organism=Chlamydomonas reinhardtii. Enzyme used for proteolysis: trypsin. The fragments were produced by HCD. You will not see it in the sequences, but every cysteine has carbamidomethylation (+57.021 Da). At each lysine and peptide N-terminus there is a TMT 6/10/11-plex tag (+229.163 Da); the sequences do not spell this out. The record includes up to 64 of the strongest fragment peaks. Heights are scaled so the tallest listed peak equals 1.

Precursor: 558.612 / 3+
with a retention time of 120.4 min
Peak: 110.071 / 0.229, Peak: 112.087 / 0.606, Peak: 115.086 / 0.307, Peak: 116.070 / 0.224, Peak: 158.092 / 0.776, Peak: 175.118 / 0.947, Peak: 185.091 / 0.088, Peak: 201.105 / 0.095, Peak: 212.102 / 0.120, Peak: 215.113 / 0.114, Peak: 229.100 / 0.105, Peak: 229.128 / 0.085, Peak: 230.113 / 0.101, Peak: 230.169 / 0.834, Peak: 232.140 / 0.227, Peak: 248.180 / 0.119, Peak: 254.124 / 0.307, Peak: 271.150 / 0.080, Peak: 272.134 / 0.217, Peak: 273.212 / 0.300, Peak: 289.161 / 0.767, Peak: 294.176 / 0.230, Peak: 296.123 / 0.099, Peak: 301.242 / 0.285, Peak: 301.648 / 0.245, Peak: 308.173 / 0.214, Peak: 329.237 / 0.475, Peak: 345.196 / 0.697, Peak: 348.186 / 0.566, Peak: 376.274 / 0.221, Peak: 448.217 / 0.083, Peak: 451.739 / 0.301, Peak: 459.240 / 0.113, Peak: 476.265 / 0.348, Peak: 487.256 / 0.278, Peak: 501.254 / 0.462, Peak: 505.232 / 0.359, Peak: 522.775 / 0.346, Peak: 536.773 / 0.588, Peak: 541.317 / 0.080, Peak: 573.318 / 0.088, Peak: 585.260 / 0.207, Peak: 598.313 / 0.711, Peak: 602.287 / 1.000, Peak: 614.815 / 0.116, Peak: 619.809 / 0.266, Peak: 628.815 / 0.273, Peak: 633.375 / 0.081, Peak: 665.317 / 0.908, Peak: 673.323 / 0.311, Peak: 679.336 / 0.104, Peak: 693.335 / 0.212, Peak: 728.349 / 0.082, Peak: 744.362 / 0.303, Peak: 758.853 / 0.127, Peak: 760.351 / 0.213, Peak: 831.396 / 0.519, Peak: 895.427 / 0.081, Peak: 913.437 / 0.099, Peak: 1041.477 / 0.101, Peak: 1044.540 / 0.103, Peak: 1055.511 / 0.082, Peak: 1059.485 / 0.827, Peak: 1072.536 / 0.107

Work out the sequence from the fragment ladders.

Taking the precursor at m/z 558.612 with its charge of 3+, we get a neutral mass of 1672.814 Da.

Start at 19.018 (water plus a proton) and follow the y series from the C-terminus:
y1 175.118: +156.100 = R
y2 232.140: +57.022 = G
y3 289.161: +57.021 = G
y5 505.232: +216.071 = possibly D + T, or E + S
y6 602.287: +97.055 = P
y7 673.323: +71.036 = A
y8 744.362: +71.039 = A
y9 831.396: +87.034 = S
y11 1059.485: +228.089 = possibly M + P, or N + N
Subtract the last y ion from the whole peptide (MH+): 614.34 = a gap that this step does not resolve

Start at 1.007 (a proton) and follow the b series from the N-terminus:
b1 345.196: +344.189 = D with the terminal +229.16
b2 459.240: +114.044 = N
b? 1072.536: +613.296 = a gap that this step does not resolve

Joining the ladders at b 459.240 and y 1059.485: 156.10 = R

Reading, N- to C-terminus: DNR[228.089 Da]SAAP[216.071 Da]GGR (unresolved stretches are given as masses).

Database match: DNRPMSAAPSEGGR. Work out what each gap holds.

PM accounts for the 228.089 gap (calc. 228.093).
SE accounts for the 216.071 gap (calc. 216.075).
Its calculated mass is 1672.815 Da, and the precursor gives 1672.814.

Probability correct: 99%
Assignments: 175.12 = y1, 232.14 = y2, 289.16 = y3, 505.23 = y5, 602.29 = y6, 301.65 = y6++, 673.32 = y7, 744.36 = y8, 831.40 = y9, 1059.49 = y11, 665.32 = y13++, 345.20 = b1, 459.24 = b2, 308.17 = b3++, 501.25 = b7++, 1072.54 = b8, 536.77 = b8++, 628.82 = b10++, 693.34 = b11++, 158.09 = y1-NH3, 215.11 = y2-NH3, 271.15 = y3-H2O, 272.13 = y3-NH3, 585.26 = y6-NH3, 1041.48 = y11-H2O, 598.31 = b3-NH3, 348.19 = b4-NH3++, 913.44 = b6-NH3, 1055.51 = b8-NH3, 619.81 = b10-H2O++, 1044.54 = a8, 185.09 = PS internal, 201.11 = PM-CO internal, 212.10 = SAA-H2O internal, 229.10 = PM internal, 230.11 = SAA internal, 112.09 = immonium R-NH3, 230.17 = tag ion